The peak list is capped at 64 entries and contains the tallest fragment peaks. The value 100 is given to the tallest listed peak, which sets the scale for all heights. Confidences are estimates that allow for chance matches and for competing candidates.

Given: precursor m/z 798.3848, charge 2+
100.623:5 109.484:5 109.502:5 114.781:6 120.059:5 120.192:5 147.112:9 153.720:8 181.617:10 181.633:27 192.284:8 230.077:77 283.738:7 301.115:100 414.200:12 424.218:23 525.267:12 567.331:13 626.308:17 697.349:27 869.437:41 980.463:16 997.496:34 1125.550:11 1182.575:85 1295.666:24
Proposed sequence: NDALGQQATATTGGYK
Posterior probability: 99%
PTMs: none; Monoisotopic mass: 1594.7587 Da; Intensity explained: 82%; Backbone bonds with an ion: 11 of 15; Residues whose order the peaks leave open: N1-D2, A8-T9, G13-Y15
Explained peaks: 147.112 = y(1), 424.218 = y(4), 525.267 = y(5), 626.308 = y(6), 697.349 = y(7), 869.437 = y(9), 997.496 = y(10), 1125.550 = y(11), 1182.575 = y(12), 1295.666 = y(13), 230.077 = b(2), 301.115 = b(3), 414.200 = b(4), 980.463 = y(10)-NH3

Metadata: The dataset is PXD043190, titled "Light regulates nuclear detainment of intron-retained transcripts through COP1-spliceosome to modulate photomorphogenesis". Organism: Arabidopsis thaliana. Recorded for this sample: genotype: DCS1 overexpression (YFP tag); treatment: immunoprecipitation bait DCS1 (YFP tag). Peptides were produced with trypsin as the protease. Which instrument and fragmentation? Orbitrap Fusion and HCD.